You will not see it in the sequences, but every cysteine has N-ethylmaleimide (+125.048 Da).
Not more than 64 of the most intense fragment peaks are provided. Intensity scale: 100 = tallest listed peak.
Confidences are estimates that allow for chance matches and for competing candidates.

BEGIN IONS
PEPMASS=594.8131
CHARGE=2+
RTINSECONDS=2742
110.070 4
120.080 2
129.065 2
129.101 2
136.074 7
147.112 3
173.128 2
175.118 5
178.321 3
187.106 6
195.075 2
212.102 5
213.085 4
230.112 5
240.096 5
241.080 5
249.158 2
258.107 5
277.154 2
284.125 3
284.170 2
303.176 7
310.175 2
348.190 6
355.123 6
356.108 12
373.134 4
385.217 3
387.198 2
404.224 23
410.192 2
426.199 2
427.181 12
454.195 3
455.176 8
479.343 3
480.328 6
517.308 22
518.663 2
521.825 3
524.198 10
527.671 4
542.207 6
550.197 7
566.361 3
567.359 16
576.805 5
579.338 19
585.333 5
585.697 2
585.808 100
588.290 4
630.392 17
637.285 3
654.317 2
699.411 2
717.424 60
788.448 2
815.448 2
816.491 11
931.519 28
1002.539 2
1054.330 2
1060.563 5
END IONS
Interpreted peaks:
129.065	int(GA)
175.118	y1
187.106	int(VS)
230.112	a2
240.096	b2-H2O
241.080	b2-NH3
258.107	b2
303.176	y3
355.123	b3-H2O
356.108	b3-NH3
373.134	b3
387.198	y4-NH3
404.224	y4
454.195	b4-H2O
455.176	b4-NH3
517.308	y5
542.207	b5-NH3
585.808	parent-H2O 2+
630.392	y6
699.411	y7-H2O
717.424	y7
816.491	y8
931.519	y9
1060.563	y10
First choice: QEDVSLITGAR, secure, 99%
Mods: none; Elemental formula: C49H85N15O19; Calculated mass: 1187.6146 Da; Mass error: -2.5 ppm; Bonds covered: 9 of 10; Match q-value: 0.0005; Observed mass: 1187.612 Da; Residues the ladder does not order: G9-A10

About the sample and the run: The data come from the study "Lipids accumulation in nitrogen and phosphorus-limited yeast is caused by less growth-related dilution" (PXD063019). The study's record names Yarrowia lipolytica and Rhodotorula toruloides. Conditions of this sample: strain: IFO0880; material: cells; method: label-free data-dependent acquisition, Orbitrap Fusion Lumos. Digestion enzyme: trypsin. The fragmentation method was HCD.